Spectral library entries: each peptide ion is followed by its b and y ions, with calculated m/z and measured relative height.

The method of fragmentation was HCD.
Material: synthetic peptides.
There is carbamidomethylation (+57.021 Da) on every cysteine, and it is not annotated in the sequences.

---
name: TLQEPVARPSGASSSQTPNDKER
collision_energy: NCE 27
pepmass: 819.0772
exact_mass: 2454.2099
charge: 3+
peaks:
- [215.139, 50, "b2"]
- [343.198, 80, "b3"]
- [472.240, 100, "b4"]
- [739.398, 20, "b7"]
- [858.917, 270, "y16^2"]
- [859.427, 170, "y7"]
- [894.435, 100, "y17^2"]
- [943.969, 40, "y18^2"]
- [992.496, 999, "y19^2"]
- [1057.017, 230, "y20^2"]
- [1121.046, 90, "y21^2"]

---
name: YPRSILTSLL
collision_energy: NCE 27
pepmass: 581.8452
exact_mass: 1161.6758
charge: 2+
peaks:
- [132.102, 140, "y1"]
- [245.186, 260, "y2"]
- [332.218, 40, "y3"]
- [365.716, 30, "b6^2"]
- [416.240, 40, "b7^2"]
- [433.266, 30, "y4"]
- [459.756, 140, "b8^2"]
- [516.298, 60, "b9^2"]
- [546.350, 10, "y5"]
- [617.341, 70, "b5"]
- [730.425, 240, "b6"]
- [831.472, 270, "b7"]
- [918.504, 999, "b8"]
- [999.620, 20, "y9"]
- [1031.588, 360, "b9"]

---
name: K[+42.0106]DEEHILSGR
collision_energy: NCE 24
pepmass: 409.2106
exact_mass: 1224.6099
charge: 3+
peaks:
- [175.119, 20, "y1"]
- [232.140, 30, "y2"]
- [273.174, 10, "y5^2"]
- [286.140, 110, "b2"]
- [319.172, 320, "y3"]
- [341.146, 350, "b5^2"]
- [341.703, 170, "y6^2"]
- [397.688, 100, "b6^2"]
- [406.225, 110, "y7^2"]
- [415.182, 50, "b3"]
- [432.257, 839, "y4"]
- [454.230, 10, "b7^2"]
- [470.746, 190, "y8^2"]
- [528.259, 999, "y9^2"]
- [544.225, 80, "b4"]
- [545.341, 320, "y5"]
- [681.284, 420, "b5"]
- [682.399, 50, "y6"]
- [794.368, 40, "b6"]
- [811.442, 10, "y7"]

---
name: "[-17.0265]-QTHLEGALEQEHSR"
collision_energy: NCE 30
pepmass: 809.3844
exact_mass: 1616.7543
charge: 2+
peaks:
- [175.119, 120, "y1"]
- [262.151, 90, "y2"]
- [350.146, 999, "b3"]
- [399.210, 190, "y3"]
- [463.230, 539, "b4"]
- [528.253, 70, "y4"]
- [592.273, 519, "b5"]
- [634.815, 60, "y11^2"]
- [649.294, 210, "b6"]
- [656.311, 200, "y5"]
- [703.345, 180, "y12^2"]
- [720.331, 290, "b7"]
- [753.868, 20, "y13^2"]
- [785.354, 260, "y6"]
- [833.415, 90, "b8"]
- [898.438, 300, "y7"]
- [962.458, 90, "b9"]
- [969.475, 130, "y8"]
- [1026.496, 859, "y9"]
- [1090.516, 40, "b10"]
- [1155.539, 709, "y10"]
- [1219.559, 70, "b11"]
- [1268.623, 250, "y11"]
- [1356.618, 30, "b12"]
- [1443.650, 20, "b13"]

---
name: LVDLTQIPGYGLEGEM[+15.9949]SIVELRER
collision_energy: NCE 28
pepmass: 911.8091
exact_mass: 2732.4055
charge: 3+
peaks:
- [175.119, 20, "y1"]
- [213.160, 80, "b2"]
- [328.187, 250, "b3"]
- [441.271, 50, "b4"]
- [542.318, 50, "b5"]
- [573.347, 30, "y4"]
- [667.840, 20, "y11^2"]
- [670.377, 90, "b6"]
- [783.461, 80, "b7"]
- [817.414, 30, "y14^2"]
- [927.457, 30, "y16^2"]
- [975.983, 999, "y17^2"]
- [1032.525, 160, "y18^2"]
- [1096.554, 110, "y19^2"]
- [1147.078, 140, "y20^2"]
- [1203.620, 30, "y21^2"]
- [1261.134, 90, "y22^2"]

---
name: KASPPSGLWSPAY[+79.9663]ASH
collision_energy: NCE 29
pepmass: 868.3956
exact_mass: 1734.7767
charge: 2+
peaks:
- [156.077, 290, "y1"]
- [243.109, 160, "y2"]
- [287.171, 150, "b3"]
- [314.146, 60, "y3"]
- [676.787, 50, "y12^2"]
- [725.314, 999, "y13^2"]
- [738.414, 70, "b8"]
- [768.830, 200, "y14^2"]
- [812.297, 200, "y7"]
- [924.494, 70, "b9"]
- [998.377, 130, "y8"]
- [1011.526, 180, "b10"]
- [1352.567, 130, "y12"]
- [1422.645, 80, "b13"]
- [1449.620, 270, "y13"]
- [1580.714, 140, "b15"]

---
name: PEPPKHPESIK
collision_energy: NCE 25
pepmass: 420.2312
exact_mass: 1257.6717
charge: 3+
peaks:
- [147.113, 50, "y1"]
- [227.103, 260, "b2"]
- [287.166, 60, "y5^2"]
- [343.685, 40, "b6^2"]
- [347.229, 20, "y3"]
- [355.695, 50, "y6^2"]
- [419.743, 10, "y7^2"]
- [468.269, 80, "y8^2"]
- [516.795, 999, "y9^2"]
- [556.790, 20, "b10^2"]
- [573.324, 170, "y5"]
- [581.317, 20, "y10^2"]
- [686.362, 10, "b6"]
- [710.383, 30, "y6"]
- [935.531, 20, "y8"]

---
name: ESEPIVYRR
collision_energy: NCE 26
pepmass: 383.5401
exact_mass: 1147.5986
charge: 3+
peaks:
- [175.119, 30, "y1"]
- [217.082, 20, "b2"]
- [247.645, 30, "y3^2"]
- [297.180, 120, "y4^2"]
- [353.722, 110, "y5^2"]
- [402.248, 999, "y6^2"]
- [466.769, 140, "y7^2"]
- [494.283, 10, "y3"]
- [510.285, 110, "y8^2"]
- [593.352, 30, "y4"]

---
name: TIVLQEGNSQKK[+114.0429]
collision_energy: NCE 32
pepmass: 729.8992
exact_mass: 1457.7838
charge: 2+
peaks:
- [215.139, 999, "b2"]
- [261.156, 130, "y1"]
- [314.207, 629, "b3"]
- [389.251, 280, "y2"]
- [427.292, 90, "b4"]
- [516.757, 30, "y8^2"]
- [517.309, 50, "y3"]
- [555.350, 20, "b5"]
- [573.299, 50, "y9^2"]
- [604.341, 150, "y4"]
- [622.833, 70, "y10^2"]
- [684.393, 20, "b6"]
- [718.384, 100, "y5"]
- [775.406, 440, "y6"]
- [904.448, 460, "y7"]
- [1032.507, 280, "y8"]
- [1145.591, 440, "y9"]
- [1244.659, 260, "y10"]

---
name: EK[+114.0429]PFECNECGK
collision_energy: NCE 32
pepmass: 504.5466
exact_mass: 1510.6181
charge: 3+
peaks:
- [147.113, 509, "y1"]
- [204.134, 350, "y2"]
- [364.165, 799, "y3"]
- [372.188, 509, "b2"]
- [384.144, 160, "y6^2"]
- [493.208, 529, "y4"]
- [570.726, 250, "y9^2"]
- [607.250, 999, "y5"]
- [616.309, 300, "b4"]
- [745.352, 280, "b5"]
- [767.281, 879, "y6"]
- [896.324, 260, "y7"]
- [1043.392, 100, "y8"]

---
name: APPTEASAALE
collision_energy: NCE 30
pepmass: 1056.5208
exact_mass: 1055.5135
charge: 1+
peaks:
- [169.097, 190, "b2"]
- [266.150, 120, "b3"]
- [496.240, 999, "b5"]
- [567.277, 410, "b6"]
- [654.309, 470, "b7"]
- [725.346, 979, "b8"]
- [796.384, 959, "b9"]
- [888.431, 100, "y9"]
- [909.468, 400, "b10"]
- [985.484, 440, "y10"]

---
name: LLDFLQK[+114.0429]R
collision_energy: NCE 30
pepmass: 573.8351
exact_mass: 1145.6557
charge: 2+
peaks:
- [175.119, 80, "y1"]
- [227.175, 220, "b2"]
- [329.703, 40, "y4^2"]
- [342.202, 200, "b3"]
- [403.238, 60, "y5^2"]
- [417.257, 90, "y2"]
- [460.751, 100, "y6^2"]
- [489.271, 60, "b4"]
- [517.293, 90, "y7^2"]
- [545.315, 350, "y3"]
- [602.355, 20, "b5"]
- [658.399, 290, "y4"]
- [805.468, 310, "y5"]
- [920.495, 999, "y6"]
- [1033.579, 140, "y7"]